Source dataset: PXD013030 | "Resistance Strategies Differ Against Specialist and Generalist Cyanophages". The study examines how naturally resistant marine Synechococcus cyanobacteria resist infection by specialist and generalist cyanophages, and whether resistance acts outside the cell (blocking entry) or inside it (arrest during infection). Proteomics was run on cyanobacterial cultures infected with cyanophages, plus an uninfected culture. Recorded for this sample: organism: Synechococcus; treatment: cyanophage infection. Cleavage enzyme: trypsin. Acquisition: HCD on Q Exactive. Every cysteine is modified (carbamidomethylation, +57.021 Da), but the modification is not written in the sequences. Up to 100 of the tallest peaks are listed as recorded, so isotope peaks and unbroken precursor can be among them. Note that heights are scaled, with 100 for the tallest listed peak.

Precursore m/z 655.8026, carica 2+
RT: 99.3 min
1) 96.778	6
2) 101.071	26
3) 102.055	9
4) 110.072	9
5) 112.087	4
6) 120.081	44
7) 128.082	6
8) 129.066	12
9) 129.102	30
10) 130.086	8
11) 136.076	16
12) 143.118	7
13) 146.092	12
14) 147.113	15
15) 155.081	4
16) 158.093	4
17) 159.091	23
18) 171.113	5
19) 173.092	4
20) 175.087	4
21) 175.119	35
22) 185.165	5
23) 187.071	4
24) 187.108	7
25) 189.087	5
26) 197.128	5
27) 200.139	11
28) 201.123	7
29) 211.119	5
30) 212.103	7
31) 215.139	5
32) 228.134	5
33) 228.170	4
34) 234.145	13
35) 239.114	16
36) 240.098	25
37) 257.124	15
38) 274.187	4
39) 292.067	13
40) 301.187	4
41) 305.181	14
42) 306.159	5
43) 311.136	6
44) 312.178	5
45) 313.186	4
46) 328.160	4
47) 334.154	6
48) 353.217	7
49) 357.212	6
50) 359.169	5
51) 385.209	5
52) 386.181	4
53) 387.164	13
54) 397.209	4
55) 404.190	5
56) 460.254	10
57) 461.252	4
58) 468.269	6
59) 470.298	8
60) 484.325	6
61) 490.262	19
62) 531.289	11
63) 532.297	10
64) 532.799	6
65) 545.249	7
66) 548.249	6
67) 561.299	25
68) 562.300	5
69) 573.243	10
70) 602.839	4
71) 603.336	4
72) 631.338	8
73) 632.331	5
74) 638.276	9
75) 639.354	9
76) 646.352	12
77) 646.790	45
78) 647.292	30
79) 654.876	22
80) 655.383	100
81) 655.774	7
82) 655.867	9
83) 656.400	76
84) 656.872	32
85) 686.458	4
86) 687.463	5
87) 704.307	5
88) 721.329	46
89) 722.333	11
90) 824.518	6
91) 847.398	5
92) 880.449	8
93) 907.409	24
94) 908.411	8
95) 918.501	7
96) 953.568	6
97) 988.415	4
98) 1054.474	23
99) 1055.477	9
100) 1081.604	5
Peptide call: QQFWCAGQASK
Conf.: 0.99
Modified residues: only the fixed ones; Matched intensity: 45%; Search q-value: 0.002; Termini: one end was not made by the enzyme; Order not shown by the fragments: G7-Q8
Explained peaks: a1 (101.07), F immonium (120.08), int(AG) (129.07), y1-H2O (129.10), y1-NH3 (130.09), y1 (147.11), W immonium (159.09), y2 (234.15), b2-H2O (239.11), b2-NH3 (240.10), b2 (257.12), y3 (305.18), int(FW-CO) (306.16), int(AGQA) (328.16), int(FW) (334.15), b3-H2O (386.18), b3-NH3 (387.16), b3 (404.19), y5 (490.26), y6 (561.30), y6 isotope (562.30), b4-NH3 (573.24), parent-H2O++ (646.79), parent-H2O++ isotope (647.29), y7-NH3 (704.31), y7 (721.33), y7 isotope (722.33), y8 (907.41), y8 isotope (908.41), b8-H2O (988.42), y9 (1054.47), y9 isotope (1055.48)